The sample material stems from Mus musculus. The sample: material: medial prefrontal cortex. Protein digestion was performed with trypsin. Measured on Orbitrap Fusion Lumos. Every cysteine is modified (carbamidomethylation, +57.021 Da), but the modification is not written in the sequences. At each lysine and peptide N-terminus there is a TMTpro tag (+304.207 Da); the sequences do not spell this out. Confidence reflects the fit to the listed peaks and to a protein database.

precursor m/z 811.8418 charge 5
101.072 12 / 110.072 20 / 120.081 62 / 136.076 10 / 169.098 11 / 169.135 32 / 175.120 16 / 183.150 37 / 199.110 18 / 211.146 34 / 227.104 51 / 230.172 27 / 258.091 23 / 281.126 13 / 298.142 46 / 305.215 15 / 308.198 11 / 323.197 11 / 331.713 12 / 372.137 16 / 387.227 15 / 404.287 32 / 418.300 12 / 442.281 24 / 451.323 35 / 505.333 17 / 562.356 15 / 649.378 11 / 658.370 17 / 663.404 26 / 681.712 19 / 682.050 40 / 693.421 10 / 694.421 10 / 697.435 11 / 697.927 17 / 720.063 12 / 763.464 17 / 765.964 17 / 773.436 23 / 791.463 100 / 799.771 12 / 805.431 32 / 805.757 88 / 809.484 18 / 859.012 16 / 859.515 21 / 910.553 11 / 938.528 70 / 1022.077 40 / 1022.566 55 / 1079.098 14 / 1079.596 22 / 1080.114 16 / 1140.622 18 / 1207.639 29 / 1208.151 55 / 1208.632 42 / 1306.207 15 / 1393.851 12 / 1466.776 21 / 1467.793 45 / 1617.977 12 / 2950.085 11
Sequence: VTGTQFPEAPLPVPCNPNDVSHGYVTVKPGIR
Conf.: 90%
Also possible: -
Modified residues: only the fixed ones; Formula: C170[13C]14H290N44[15N]4O52S; Share of listed intensity explained: 53%; Backbone bonds with an ion: 16 of 31; Protein: Bifunctional epoxide hydrolase 2 (Ephx2, P34914); Protein positions: 216-247; Organism: Mus musculus; Neutral mass: 4054.173 Da; Residues whose order the peaks leave open: P7-V13, P14-C15, N18-D19, G23-K28, P29-I31
Peaks accounted for: [(175.120, "y1"), (442.281, "y4"), (1393.851, "y10"), (697.435, "y10^2+"), (765.964, "y11^2+"), (809.484, "y12^2+"), (859.012, "y13^2+"), (649.378, "y15^3+"), (1022.077, "y16^2+"), (681.712, "y16^3+"), (1079.098, "y17^2+"), (1207.639, "y19^2+"), (805.431, "y19^3+"), (404.287, "b1"), (505.333, "b2"), (562.356, "b3"), (663.404, "b4"), (791.463, "b5"), (938.528, "b6"), (763.464, "a5"), (298.142, "int PEA"), (308.198, "int PLP"), (372.137, "int PCN"), (101.072, "Q immonium"), (110.072, "H immonium"), (120.081, "F immonium"), (136.076, "Y immonium"), (305.215, "tag ion"), (682.050, "y16^3+ M+1"), (859.515, "y13^2+ M+1"), (1079.596, "y17^2+ M+1"), (1208.151, "y19^2+ M+1")]